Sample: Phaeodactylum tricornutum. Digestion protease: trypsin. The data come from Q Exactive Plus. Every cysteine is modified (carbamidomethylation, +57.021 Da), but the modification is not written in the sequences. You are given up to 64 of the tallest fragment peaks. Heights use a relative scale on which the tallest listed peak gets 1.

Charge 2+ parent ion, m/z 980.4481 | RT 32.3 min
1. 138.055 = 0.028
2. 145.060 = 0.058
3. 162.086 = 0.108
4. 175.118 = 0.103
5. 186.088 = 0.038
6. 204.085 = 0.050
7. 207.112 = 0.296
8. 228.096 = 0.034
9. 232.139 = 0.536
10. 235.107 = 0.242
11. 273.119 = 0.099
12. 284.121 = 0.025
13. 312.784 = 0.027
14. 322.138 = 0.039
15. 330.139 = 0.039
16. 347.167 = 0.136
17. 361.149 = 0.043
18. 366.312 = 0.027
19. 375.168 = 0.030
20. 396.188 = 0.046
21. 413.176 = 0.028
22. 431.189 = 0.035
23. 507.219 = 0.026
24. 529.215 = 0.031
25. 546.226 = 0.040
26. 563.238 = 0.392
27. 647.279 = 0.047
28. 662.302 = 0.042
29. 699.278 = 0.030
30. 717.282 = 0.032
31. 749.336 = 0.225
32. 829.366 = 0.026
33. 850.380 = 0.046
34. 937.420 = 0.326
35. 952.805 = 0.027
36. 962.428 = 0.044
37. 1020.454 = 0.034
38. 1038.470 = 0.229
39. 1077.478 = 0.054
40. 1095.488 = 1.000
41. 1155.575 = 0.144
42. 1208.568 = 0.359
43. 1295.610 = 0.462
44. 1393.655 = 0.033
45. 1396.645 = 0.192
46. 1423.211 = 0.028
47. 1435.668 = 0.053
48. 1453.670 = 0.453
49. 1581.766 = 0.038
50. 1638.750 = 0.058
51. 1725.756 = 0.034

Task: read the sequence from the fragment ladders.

Precursor record: m/z 980.4481 | charge 2+ | neutral mass 1958.882 Da.

y ions: C-terminus first, starting mass water plus a proton (19.018):
y1 175.118: +156.100 = R
y2 232.139: +57.021 = G
y3 347.167: +115.028 = D
y5 563.238: +216.071 = a gap that may be D + T, or E + S (this step gives no order)
y6 662.302: +99.064 = V
y7 749.336: +87.034 = S
y8 850.380: +101.044 = T
y9 937.420: +87.040 = S
y10 1038.470: +101.050 = T
y11 1095.488: +57.018 = G
y12 1208.568: +113.080 = L/I
y13 1295.610: +87.042 = S
y14 1396.645: +101.035 = T
y15 1453.670: +57.025 = G
y17 1638.750: +185.080 = a gap that may be A + N, or G + Q (this step gives no order)
From the last y ion to the whole peptide (MH+): 321.14 = a gap, left open

The b series goes from the N-terminus, and its starting value is a proton (1.007):
b2 235.107: +234.100 = a gap that may be A + Y, or F + S, or H + P (this step gives no order)
b3 322.138: +87.031 = S
b5 507.219: +185.081 = a gap that may be A + N, or G + Q (this step gives no order)

That gives {234.100}S{185.081}GTSLGTSTSV{216.071}DGR; these steps do not settle the rest. Any L could be I.

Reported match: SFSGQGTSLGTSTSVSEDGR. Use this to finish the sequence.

- SF: calculated 234.100, observed 234.100
- GQ: calculated 185.080, observed 185.081
- SE: calculated 216.075, observed 216.071
Calculated mass 1958.882 Da; observed 1958.882 Da.

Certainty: 0.99
Peak identities: 175.118 [y1], 232.139 [y2], 347.167 [y3], 563.238 [y5], 662.302 [y6], 749.336 [y7], 850.380 [y8], 937.420 [y9], 1038.470 [y10], 1095.488 [y11], 1208.568 [y12], 1295.610 [y13], 1396.645 [y14], 1453.670 [y15], 1638.750 [y17], 1725.756 [y18], 235.107 [b2], 322.138 [b3], 507.219 [b5], 330.139 [y3-NH3], 1020.454 [y10-H2O], 1077.478 [y11-H2O], 1435.668 [y15-H2O], 361.149 [b4-H2O], 546.226 [b6-H2O], 647.279 [b7-H2O], 207.112 [a2], 145.060 [internal SG], 186.088 [internal GQ], 273.119 [internal SGQ]